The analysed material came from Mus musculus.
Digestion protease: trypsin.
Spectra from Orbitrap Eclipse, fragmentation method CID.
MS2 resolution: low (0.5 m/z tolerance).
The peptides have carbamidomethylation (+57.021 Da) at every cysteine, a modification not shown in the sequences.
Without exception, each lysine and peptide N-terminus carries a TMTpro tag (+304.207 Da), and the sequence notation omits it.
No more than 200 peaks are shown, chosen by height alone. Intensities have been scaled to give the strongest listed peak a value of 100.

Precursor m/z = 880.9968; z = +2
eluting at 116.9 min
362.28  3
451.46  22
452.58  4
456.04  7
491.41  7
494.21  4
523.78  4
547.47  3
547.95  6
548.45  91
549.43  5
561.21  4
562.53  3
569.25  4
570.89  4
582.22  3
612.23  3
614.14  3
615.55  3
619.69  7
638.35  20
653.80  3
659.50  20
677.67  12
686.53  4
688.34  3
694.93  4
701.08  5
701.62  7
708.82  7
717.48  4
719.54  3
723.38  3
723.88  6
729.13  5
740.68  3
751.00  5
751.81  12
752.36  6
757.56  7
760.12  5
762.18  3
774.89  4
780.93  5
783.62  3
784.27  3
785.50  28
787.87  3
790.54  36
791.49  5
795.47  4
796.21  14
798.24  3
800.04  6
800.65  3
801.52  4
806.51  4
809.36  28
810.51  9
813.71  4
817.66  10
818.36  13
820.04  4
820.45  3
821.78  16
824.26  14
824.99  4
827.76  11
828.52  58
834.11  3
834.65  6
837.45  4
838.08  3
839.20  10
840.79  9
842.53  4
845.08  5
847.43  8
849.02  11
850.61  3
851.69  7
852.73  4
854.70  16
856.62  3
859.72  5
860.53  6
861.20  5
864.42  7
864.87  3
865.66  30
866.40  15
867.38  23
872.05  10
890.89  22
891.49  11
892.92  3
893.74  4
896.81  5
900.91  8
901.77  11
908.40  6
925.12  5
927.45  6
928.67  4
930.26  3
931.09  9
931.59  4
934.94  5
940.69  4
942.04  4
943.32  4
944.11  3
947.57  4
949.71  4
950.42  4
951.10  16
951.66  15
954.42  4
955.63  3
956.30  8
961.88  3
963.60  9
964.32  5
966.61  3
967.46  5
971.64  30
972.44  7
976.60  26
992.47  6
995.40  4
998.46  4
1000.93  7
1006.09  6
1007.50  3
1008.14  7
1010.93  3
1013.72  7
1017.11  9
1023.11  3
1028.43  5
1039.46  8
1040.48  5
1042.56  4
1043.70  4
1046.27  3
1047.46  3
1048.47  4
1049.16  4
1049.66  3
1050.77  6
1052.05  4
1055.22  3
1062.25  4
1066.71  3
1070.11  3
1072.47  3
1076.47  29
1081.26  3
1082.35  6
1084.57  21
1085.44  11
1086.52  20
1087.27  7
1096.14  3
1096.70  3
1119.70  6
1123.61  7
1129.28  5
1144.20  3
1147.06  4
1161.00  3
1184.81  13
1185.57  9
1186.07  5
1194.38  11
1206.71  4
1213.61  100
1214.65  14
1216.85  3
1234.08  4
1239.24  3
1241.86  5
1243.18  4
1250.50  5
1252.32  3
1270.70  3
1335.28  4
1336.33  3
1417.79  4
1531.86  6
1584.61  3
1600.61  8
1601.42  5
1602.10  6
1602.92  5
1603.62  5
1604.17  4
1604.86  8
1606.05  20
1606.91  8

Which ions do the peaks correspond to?
mz,ion
451.46,y1+ +K
548.45,y2+ +P
790.54,y4+ +LE
976.60,y5+ +W
362.28,b1+ +G
491.41,b2+ +E
638.35,b3+ +F
785.50,b4+ +F
971.64,b5+ +W
1084.57,b6+ +L
1213.61,b7+ +E
659.50,y3-H2O+
872.05,precursor-H2O++
452.58,y1+ 13C
549.43,y2+ 13C
791.49,y4+ 13C
972.44,b5+ 13C
1085.44,b6+ 13C
1214.65,b7+ 13C

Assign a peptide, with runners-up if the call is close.
GEFFWLEPK
Confidence: 99%
Alternatives: -